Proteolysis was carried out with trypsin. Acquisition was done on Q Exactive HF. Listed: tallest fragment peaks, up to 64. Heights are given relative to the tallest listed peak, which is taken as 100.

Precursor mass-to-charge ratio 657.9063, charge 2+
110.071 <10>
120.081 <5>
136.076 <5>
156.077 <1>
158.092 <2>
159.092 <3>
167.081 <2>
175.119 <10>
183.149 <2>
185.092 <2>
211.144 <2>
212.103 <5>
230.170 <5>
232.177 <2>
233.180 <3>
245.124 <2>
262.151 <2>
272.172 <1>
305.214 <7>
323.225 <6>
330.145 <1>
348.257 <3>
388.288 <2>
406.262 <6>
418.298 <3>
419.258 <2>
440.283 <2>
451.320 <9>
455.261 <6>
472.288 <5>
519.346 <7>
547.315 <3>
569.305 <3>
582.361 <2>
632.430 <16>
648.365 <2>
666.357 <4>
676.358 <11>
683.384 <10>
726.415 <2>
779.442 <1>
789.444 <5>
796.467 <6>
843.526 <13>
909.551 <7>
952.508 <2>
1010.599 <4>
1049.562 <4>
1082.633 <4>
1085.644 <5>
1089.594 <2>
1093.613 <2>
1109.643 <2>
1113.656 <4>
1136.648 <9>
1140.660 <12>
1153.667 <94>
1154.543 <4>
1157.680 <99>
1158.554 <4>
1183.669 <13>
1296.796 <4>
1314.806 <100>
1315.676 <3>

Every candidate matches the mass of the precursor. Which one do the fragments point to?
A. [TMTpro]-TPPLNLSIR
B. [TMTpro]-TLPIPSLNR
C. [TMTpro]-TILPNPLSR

(C)

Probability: 99%
Annotation: 158.092 (y1-NH3), 175.119 (y1), 245.124 (y2-NH3), 262.151 (y2), 305.214 (intact tag), 406.262 (b1), 455.261 (y4-NH3), 472.288 (y4), 519.346 (b2), 569.305 (y5-NH3), 632.430 (b3), 666.357 (y6-NH3), 683.384 (y6), 779.442 (y7-NH3), 796.467 (y7), 843.526 (b5), 909.551 (y8), 1314.806 (precursor)